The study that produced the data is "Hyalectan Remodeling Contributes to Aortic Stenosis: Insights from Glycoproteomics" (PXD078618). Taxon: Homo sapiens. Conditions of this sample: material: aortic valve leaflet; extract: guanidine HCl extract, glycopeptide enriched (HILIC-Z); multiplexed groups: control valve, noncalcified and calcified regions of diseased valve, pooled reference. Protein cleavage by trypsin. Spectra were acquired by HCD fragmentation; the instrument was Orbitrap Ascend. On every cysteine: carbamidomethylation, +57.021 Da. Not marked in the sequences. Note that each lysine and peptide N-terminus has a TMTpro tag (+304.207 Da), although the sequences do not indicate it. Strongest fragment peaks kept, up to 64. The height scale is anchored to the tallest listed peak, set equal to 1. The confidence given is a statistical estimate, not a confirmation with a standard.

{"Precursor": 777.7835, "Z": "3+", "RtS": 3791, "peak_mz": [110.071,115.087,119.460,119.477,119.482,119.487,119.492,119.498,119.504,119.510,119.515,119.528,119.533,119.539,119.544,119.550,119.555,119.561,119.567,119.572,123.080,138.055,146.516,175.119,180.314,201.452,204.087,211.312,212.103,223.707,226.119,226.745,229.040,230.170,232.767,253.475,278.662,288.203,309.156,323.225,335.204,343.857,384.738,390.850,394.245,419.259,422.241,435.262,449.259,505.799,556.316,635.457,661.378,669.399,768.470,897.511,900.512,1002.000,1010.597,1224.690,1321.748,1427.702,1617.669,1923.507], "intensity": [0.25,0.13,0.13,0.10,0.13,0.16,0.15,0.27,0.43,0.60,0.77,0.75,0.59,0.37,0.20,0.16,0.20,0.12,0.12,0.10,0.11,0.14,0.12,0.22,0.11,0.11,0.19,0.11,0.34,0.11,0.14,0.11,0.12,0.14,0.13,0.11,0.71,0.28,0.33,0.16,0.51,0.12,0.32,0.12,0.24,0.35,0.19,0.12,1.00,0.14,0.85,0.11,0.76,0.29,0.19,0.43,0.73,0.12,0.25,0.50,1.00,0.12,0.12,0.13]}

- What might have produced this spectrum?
  NHLVEIPPNLPSSLVELR - firm

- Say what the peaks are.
  110.071	H immonium
175.119	y1
212.103	PN internal
278.662	b2^2+
288.203	y2
309.156	PPN internal
335.204	b3^2+
384.738	b4^2+
419.259	b1
422.241	IPPN internal
449.259	b5^2+
505.799	b6^2+
556.316	b2
661.378	y12^2+
669.399	b3
768.470	b4
897.511	b5
900.512	y8
1010.597	b6
1224.690	y11
1321.748	y12

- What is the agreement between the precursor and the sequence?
  We calculate m/z 777.7834, so the error is +0.2 ppm.

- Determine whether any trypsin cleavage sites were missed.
  No.

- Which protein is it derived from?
  Biglycan (BGN, P21810), residues 148 to 165.

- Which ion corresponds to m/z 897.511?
  The peak at m/z 897.511 belongs to b5, i.e. the first 5 residues (NHLVE), charge 1+.